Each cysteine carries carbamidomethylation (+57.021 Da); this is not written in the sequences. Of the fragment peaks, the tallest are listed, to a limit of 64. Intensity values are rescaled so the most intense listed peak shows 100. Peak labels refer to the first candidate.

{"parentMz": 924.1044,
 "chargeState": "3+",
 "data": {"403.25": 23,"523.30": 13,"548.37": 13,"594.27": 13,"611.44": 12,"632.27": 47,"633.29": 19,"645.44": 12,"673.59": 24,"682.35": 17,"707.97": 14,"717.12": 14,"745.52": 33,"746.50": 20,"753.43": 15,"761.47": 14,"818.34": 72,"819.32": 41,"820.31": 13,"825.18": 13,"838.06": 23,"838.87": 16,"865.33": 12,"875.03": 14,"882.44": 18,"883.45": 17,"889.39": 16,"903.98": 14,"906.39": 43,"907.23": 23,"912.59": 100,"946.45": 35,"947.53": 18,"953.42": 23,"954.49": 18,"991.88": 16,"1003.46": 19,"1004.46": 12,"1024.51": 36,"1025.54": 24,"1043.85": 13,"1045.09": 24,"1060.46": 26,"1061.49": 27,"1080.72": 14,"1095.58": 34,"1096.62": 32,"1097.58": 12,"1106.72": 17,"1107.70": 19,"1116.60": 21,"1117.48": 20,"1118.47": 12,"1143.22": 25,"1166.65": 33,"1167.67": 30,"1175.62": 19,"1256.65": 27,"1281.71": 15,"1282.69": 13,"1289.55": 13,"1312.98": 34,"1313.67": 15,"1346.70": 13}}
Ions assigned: 403.25 y4; 632.27 y6; 818.34 y8; 889.39 y9; 946.45 y10; 1003.46 y11; 1060.46 y12; 1117.48 y13; 673.59 y17²⁺; 717.12 y18²⁺; 745.52 y19²⁺; 1045.09 y26²⁺; 1080.72 y27²⁺; 611.44 b7; 682.35 b8; 753.43 b9; 882.44 b10; 953.42 b11; 1024.51 b12; 1095.58 b13; 1166.65 b14; 1281.71 b15; 1312.98 b33²⁺; 523.30 b6-NH3; 594.27 b7-NH3; 903.98 b24-H2O²⁺; 1175.62 b30-H2O²⁺; 761.47 y7 or b19-H2O²⁺; 633.29 y6+i; 819.32 y8+i; 947.53 y10+i; 1004.46 y11+i; 1025.54 b12+i; 1118.47 y13+i; 1167.67 b14+i; 1282.69 b15+i
Proposed peptides:
* QLVGAAAAAEAAAADGSGGGGGGGGAGETQGQAK - firm
Modifications: none | Explained intensity: 59% | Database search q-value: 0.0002 | Measured neutral mass: 2769.291 Da

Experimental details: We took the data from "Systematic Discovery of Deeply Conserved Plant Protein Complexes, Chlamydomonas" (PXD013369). Biological source: Chlamydomonas reinhardtii. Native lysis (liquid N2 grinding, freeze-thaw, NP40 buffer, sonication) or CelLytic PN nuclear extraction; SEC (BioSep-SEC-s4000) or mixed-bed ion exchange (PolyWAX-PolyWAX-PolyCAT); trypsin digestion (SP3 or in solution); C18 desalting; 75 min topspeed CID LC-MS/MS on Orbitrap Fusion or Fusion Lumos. The sample: run type: fraction series; strain: UTEX 2337 (cell wall-less); material: whole cells; extract: nuclear extract (CelLytic PN kit); method: size exclusion fractionation (BioSep-SEC-s4000), Orbitrap Fusion; fraction: 14. The proteins were cleaved with trypsin. Fragment tolerance: 0.5 m/z.